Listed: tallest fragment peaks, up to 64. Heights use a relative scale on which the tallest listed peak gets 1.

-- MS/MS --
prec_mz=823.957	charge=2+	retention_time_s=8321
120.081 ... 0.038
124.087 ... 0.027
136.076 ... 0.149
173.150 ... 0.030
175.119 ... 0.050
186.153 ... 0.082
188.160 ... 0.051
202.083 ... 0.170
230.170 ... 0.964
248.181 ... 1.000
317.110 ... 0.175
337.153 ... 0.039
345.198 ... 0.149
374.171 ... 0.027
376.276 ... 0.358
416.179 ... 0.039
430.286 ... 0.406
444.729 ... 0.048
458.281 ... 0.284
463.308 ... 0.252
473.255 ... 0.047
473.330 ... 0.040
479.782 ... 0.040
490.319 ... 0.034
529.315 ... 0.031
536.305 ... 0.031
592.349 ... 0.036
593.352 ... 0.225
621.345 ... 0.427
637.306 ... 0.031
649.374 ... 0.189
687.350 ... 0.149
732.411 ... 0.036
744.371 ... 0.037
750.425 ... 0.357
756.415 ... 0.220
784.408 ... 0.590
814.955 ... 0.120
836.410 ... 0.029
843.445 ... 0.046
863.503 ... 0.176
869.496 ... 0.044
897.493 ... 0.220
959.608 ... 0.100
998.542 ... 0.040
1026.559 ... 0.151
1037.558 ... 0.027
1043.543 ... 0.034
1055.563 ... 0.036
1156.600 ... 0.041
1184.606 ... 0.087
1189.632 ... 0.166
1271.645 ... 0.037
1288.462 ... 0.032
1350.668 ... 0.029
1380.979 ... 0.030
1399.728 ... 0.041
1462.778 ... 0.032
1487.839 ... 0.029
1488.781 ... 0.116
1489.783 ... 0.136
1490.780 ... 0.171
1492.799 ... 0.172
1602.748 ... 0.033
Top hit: [+229.1629]-S[+27.9949]IYYITGESK[+229.1629] - 90%
Modifications: a TMT 6/10/11-plex tag on the N-terminus, formylation on S1 and a TMT 6/10/11-plex tag on K10
Chemical formula: C70[13C]8H121N13[15N]2O23
Matched intensity: 64%
Bond coverage: 9 of 9
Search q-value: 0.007
Measured neutral mass: 1645.899 Da
Peak identities:
- 376.276: y1
- 463.308: y2
- 592.349: y3
- 649.374: y4
- 750.425: y5
- 863.503: y6
- 1026.559: y7
- 1189.632: y8
- 345.198: b1
- 458.281: b2
- 621.345: b3
- 784.408: b4
- 897.493: b5
- 998.542: b6
- 1055.563: b7
- 1184.606: b8
- 1271.645: b9
- 732.411: y5-18
- 1037.558: b7-18
- 430.286: a2
- 593.352: a3
- 756.415: a4
- 869.496: a5
- 814.955: parent-18^2
- 136.076: imm. Y
- 230.170: intact tag

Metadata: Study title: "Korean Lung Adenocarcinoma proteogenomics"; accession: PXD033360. Taxon: Homo sapiens. Conditions of this sample: material: lung tissue; clinical group: never-smoker lung adenocarcinoma without EGFR or ALK alteration; extract: tryptic peptides, high-pH reversed-phase fraction, global proteome; fraction: 10. Digestion enzyme: trypsin. The peptide ions were fragmented by HCD; the mass spectrometer was Q Exactive.